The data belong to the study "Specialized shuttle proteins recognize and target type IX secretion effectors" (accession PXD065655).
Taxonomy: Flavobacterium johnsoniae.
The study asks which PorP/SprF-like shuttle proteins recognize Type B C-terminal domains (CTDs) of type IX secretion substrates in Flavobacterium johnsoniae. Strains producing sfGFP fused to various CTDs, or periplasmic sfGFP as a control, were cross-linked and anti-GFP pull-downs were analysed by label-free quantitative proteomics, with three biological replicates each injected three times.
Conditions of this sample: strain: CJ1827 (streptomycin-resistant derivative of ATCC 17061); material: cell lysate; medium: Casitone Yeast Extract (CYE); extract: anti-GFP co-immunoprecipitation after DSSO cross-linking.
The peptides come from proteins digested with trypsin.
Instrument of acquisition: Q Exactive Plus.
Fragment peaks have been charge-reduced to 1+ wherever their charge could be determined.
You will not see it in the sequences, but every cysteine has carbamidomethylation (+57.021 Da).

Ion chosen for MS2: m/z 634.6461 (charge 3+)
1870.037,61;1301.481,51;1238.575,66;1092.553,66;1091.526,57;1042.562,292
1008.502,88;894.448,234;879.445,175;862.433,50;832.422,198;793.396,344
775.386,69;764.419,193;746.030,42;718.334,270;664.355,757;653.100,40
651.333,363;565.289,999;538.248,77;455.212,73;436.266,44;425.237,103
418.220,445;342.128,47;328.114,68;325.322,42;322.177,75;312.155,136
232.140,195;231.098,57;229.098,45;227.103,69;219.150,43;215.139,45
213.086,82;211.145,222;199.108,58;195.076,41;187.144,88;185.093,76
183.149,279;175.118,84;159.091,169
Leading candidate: LPVDPEIDETEVFWGR (almost certain)
Modifications: none
Calculated mass: 1900.9207 Da
Precursor error: -2.2 ppm
Intensity explained: 78%
Cleavages seen: 12 of 15
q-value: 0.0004
Peak annotations: 175.118: y1+ +R | 232.140: y2+ +G | 418.220: y3+ +W | 565.289: y4+ +F | 664.355: y5+ +V | 793.396: y6+ +E | 894.448: y7+ +T | 211.145: b2+ +LP | 425.237: b4+ +VD | 651.333: b6+ +PE | 764.419: b7+ +I | 879.445: b8+ +D | 1008.502: b9+ +E | 1238.575: b11+ +TE | 775.386: y6-H2O+ | 1091.526: b10-H2O+ | 183.149: a2+ | 185.093: DP-CO internal | 199.108: PE-CO internal | 213.086: DP internal | 227.103: PE internal | 231.098: ET internal | 312.155: PVD internal | 342.128: DPE internal | 455.212: DPEI internal | 538.248: PVDPE internal | 159.091: imm. W